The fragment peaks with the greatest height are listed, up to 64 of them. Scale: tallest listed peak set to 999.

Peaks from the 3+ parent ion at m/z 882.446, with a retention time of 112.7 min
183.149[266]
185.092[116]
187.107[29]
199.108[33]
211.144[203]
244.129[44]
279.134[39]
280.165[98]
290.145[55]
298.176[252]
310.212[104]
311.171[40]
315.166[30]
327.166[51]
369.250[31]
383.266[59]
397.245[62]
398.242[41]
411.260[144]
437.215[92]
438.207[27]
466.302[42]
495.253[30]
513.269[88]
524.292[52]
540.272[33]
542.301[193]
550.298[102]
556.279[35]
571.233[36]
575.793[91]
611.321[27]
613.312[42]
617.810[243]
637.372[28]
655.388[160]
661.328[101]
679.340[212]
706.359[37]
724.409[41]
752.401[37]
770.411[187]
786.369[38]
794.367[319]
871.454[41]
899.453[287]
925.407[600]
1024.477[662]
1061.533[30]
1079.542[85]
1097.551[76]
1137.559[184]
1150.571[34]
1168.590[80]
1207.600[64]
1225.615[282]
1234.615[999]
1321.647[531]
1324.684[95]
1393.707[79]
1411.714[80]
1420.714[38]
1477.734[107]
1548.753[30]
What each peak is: y2 at 290.15; y3 at 437.22; y4 at 550.30; y5 at 679.34; y6 at 794.37; y7 at 925.41; y8 at 1024.48; y9 at 1137.56; y10 at 1234.62; y10++ at 617.81; y11 at 1321.65; y11++ at 661.33; y12 at 1420.71; y13 at 1477.73; b2 at 185.09; b3 at 298.18; b4 at 411.26; b5 at 542.30; b6 at 655.39; b7 at 770.41; b8 at 899.45; b10 at 1097.55; b11 at 1168.59; b12 at 1225.62; b13 at 1324.68; b14 at 1411.71; b3-H2O at 280.17; b5-H2O at 524.29; b6-H2O at 637.37; b7-H2O at 752.40; b10-H2O at 1079.54; b11-H2O at 1150.57; b12-H2O at 1207.60; b14-H2O at 1393.71; a4 at 383.27; a8 at 871.45; int PI-CO at 183.15; int VS at 187.11; int PT at 199.11; int PI at 211.14; int GVS at 244.13; int PIV at 310.21; int AGVS at 315.17; int PTAG at 327.17; int VSPI at 397.25; int PTAGVS at 513.27; int PIVMD at 556.28
Proposed peptide: PSLLMLDEPTAGVSPIVMDELFDR
Certainty: very high, 99%
Modifications: none | Matched intensity: 92% | Backbone bonds with an ion: 20 of 23 | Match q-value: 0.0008 | From protein: Amino acid/amide ABC transporter ATP-binding protein 2, HAAT family (Pden_3930, A1B902) | Observed mass: 2644.316 Da

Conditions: Sample organism: Paracoccus denitrificans SD1. Conditions of this sample: material: cells. enzyme=trypsin. Mass spectrometer Orbitrap Exploris 480, fragmentation HCD.